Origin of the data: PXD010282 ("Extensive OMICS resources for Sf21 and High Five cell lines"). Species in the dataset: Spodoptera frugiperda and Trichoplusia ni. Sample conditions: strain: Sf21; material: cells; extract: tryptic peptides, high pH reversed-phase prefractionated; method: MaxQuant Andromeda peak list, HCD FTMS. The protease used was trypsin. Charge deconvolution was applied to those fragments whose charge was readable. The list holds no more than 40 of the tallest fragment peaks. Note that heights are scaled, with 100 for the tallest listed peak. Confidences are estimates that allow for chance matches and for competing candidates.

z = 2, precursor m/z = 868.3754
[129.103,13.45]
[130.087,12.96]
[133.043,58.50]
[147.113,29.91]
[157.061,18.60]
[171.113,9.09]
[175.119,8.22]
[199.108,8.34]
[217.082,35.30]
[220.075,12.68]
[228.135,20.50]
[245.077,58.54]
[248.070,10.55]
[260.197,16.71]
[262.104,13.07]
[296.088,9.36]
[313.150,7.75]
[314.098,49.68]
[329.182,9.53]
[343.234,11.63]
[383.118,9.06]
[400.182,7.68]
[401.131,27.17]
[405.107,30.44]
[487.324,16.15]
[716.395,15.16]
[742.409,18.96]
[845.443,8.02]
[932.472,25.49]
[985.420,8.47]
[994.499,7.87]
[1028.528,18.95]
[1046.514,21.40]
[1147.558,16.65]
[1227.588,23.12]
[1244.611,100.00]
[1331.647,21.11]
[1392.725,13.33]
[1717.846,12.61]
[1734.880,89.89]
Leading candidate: DEC[Carbamidomethyl]SPTNSENDNLIK
Match confidence: very strong
Modified residues: carbamidomethylation on C3 | Calculated monoisotopic mass: 1734.7367 Da | Matched intensity: 64% | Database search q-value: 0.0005 | Protein match: Enhanced level of genomic instability 1 (LOC118272414, A0A9R0D8S4) | Protein positions: 338-352 | Residues the ladder does not order: D1-E2, N10-D11, N12-L13
Fragment matches: 1244.611 is y(11)+; 245.077 is b(2)+; 133.043 is imm(C(cam)); 217.082 is a(2)+; 405.107 is b(3)+; 147.113 is y(1)+; 932.472 is y(8)+; 1227.588 is y(11)-NH3+; 1046.514 is y(9)+; 1331.647 is y(12)+; 228.135 is int(NL); 260.197 is y(2)+; 1147.558 is y(10)+; 487.324 is y(4)+; 716.395 is y(6)+; 129.103 is y(1)-H2O+; 130.087 is y(1)-NH3+; 220.075 is int(C[Carbamidomethyl]S-CO); 248.070 is int(C[Carbamidomethyl]S); 171.113 is int(PT-CO); 199.108 is int(PT); 845.443 is y(7)+; 313.150 is int(PTN); 400.182 is int(SPTN)